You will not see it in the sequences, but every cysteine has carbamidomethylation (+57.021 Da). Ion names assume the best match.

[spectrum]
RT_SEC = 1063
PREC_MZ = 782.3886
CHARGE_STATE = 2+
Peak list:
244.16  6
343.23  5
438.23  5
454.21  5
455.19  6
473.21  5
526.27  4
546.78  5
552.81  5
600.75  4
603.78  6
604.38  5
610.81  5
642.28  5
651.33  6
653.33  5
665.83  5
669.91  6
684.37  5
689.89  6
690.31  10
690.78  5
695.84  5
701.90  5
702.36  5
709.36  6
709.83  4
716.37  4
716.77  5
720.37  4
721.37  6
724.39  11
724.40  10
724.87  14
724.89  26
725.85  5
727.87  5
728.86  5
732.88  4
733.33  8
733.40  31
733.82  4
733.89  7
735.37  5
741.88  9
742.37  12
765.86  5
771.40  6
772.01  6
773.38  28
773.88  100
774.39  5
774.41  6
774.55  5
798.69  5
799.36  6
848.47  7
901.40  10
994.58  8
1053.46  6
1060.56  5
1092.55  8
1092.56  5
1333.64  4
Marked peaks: 343.23 = y3, 720.37 = y6, 848.47 = y7, 1092.55 = y9, 546.78 = y9²⁺, 610.81 = y10²⁺, 702.36 = y6-H2O, 994.58 = y9-H3PO4, 665.83 = y11-H2O²⁺, 709.36 = y12-H2O²⁺, 709.83 = y12-NH3²⁺, 454.21 = b4-H2O, 455.19 = b4-NH3, 733.40 = precursor-H3PO4²⁺, 773.38 = precursor-H2O²⁺, 773.88 = precursor-NH3²⁺
Leading candidate: QSQQPM[Oxidation]KPIS[Phospho]PVK
Estimated confidence: 90%
Calculated monoisotopic mass: 1562.7528 Da | Intensity explained: 42% | Source protein: TP53-binding protein 1 (TP53BP1, Q12888) | Protein positions: 1085-1097 | Observed mass: 1562.763 Da | Residues the ladder does not order: Q1-Q3, P5-M6, P8-S10, P11-K13

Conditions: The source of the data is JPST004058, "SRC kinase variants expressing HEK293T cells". Organism: Homo sapiens. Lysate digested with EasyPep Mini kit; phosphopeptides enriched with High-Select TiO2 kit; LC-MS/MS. Experimental condition: strain: HEK293T; material: cell lysate; extract: TiO2 phosphopeptide enrichment. Proteins were subjected to digestion with trypsin.